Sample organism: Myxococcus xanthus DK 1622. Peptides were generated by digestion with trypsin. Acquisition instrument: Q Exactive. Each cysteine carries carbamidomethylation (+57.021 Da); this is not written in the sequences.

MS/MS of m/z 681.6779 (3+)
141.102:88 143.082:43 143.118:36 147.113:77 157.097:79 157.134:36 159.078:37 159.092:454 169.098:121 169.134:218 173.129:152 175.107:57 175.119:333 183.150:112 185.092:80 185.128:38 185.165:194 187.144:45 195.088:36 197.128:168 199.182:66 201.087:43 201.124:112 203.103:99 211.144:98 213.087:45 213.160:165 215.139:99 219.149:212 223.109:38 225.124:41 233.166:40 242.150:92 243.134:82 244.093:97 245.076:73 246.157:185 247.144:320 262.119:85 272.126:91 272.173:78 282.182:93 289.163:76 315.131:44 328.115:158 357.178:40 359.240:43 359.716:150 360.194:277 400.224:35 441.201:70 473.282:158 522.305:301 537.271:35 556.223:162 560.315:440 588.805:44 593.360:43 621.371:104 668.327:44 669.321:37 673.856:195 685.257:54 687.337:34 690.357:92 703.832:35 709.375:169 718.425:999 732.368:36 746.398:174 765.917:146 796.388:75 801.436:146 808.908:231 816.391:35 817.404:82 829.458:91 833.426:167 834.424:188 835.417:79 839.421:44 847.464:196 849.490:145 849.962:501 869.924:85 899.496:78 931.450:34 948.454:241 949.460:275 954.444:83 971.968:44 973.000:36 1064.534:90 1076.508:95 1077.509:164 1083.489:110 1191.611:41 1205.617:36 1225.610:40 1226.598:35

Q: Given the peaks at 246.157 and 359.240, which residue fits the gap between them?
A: The interval measures 113.083 and matches leucine or isoleucine (L/I), residue mass 113.084.

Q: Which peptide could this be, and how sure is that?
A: VLADPDDLDELEPVYLAR
Confidence in the match: probable, 90%

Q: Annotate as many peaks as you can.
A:
mz,ion
175.119,y1
185.165,a2
213.160,b2
246.157,y2
328.115,DPD internal
359.240,y3
359.716,y6²⁺
360.194,PVY internal
441.201,PDDL internal
522.305,y4
556.223,PDDLD internal
621.371,y5
718.425,y6
829.458,y7-H2O
839.421,b8
847.464,y7
954.444,b9
1083.489,b10
Likely also present: TTSTTVGGFLQDSWSIANR/3 at m/z 681.01, with b2 203.103, y2 289.163, y4 473.282, y5 560.315, y6 746.398, y7 833.426, y8 948.454, y9 1076.508